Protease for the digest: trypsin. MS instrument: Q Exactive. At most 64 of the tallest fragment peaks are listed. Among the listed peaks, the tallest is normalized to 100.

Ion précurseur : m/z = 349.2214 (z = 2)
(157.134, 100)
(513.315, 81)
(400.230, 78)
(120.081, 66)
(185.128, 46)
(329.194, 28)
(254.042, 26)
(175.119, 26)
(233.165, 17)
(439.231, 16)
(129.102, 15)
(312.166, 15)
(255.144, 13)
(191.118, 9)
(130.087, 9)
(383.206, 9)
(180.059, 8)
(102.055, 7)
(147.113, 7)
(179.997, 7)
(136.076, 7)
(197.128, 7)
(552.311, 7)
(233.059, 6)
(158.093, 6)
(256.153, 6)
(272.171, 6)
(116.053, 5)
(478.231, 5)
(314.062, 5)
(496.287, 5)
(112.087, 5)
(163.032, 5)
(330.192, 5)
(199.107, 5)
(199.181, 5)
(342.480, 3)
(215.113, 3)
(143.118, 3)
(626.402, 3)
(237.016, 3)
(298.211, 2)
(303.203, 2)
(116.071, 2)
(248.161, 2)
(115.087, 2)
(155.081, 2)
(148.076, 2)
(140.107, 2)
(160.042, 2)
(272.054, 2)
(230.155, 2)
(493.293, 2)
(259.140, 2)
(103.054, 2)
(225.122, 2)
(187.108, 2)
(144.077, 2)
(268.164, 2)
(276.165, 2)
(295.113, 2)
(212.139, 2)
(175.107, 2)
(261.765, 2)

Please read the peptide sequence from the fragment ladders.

At charge 2+, a precursor m/z of 349.2214 gives a neutral mass of 696.428 Da.

y series | from C-terminus | start H2O + H+ (19.018):
y1 175.119: +156.101 = R
y2 272.171: +97.052 = P
y3 329.194: +57.023 = G
y4 400.230: +71.036 = A
y5 513.315: +113.085 = L/I
y6 626.402: +113.087 = L/I
Difference between MH+ and the last y ion: 71.03 = A

From the N-terminus, the b series, with one proton (1.007) as its origin:
b2 185.128: +184.121 = possibly A + L/I (order not shown)
b3 298.211: +113.083 = L/I

matched_peptide = ALLAGPR; calculated_mass = 696.428 Da. The masses do not tell L from I, so that choice is not read from the ladders.

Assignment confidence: firm
Fragment matches: 112.087 = Imm-R-NH3 | 155.081 = int GP | 157.134 = a(2) | 158.093 = y(1)-NH3 | 175.119 = y(1) | 185.128 = b(2) | 255.144 = y(2)-NH3 | 272.171 = y(2) | 298.211 = b(3) | 312.166 = y(3)-NH3 | 329.194 = y(3) | 383.206 = y(4)-NH3 | 400.230 = y(4) | 496.287 = y(5)-NH3 | 513.315 = y(5) | 626.402 = y(6)